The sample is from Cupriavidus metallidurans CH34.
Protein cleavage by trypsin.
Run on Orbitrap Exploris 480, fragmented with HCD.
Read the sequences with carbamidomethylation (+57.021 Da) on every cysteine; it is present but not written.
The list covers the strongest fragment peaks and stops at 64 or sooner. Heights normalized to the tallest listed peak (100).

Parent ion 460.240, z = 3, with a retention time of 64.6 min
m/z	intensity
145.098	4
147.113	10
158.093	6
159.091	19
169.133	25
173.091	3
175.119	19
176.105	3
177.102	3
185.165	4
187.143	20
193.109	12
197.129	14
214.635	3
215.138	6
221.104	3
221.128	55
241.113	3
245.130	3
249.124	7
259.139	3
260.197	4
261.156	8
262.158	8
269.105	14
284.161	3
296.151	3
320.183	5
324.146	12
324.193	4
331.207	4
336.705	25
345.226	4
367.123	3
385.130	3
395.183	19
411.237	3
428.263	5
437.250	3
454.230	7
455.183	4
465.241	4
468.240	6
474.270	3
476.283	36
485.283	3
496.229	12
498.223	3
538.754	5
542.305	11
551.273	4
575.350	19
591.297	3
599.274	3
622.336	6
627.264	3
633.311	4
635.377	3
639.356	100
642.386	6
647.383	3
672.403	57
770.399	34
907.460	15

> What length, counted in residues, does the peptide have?
13 amino acid residues.

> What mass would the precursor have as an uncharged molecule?
1377.698 Da [(m/z − 1.00728) × 3].

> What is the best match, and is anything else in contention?
ITAWHMPGGPGVR
Estimated probability: 0.99

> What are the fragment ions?
145.098 [TA-28 internal] | 158.093 [y1-17] | 159.091 [W immonium] | 173.091 [TA internal] | 175.119 [y1] | 187.143 [a2] | 197.129 [b2-18] | 214.635 [y4(2+)] | 215.138 [b2] | 241.113 [HM-28 internal] | 269.105 [HM internal] | 296.151 [b5-18(2+)] | 320.183 [y7(2+)] | 324.146 [WH internal] | 331.207 [y3] | 395.183 [AWH internal] | 411.237 [y4-17] | 428.263 [y4] | 454.230 [y9(2+)] | 455.183 [WHM internal] | 485.283 [y5] | 496.229 [TAWH internal] | 538.754 [y10-17(2+)] | 542.305 [y6] | 591.297 [b5-18] | 622.336 [y7-17] | 633.311 [y12(2+)] | 639.356 [y7] | 770.399 [y8] | 907.460 [y9]

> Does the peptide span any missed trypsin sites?
The peptide contains none.

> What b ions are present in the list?
b2.

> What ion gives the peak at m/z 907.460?
What appears at m/z 907.460 is y9, namely the last 9 residues (HMPGGPGVR), charge 1+.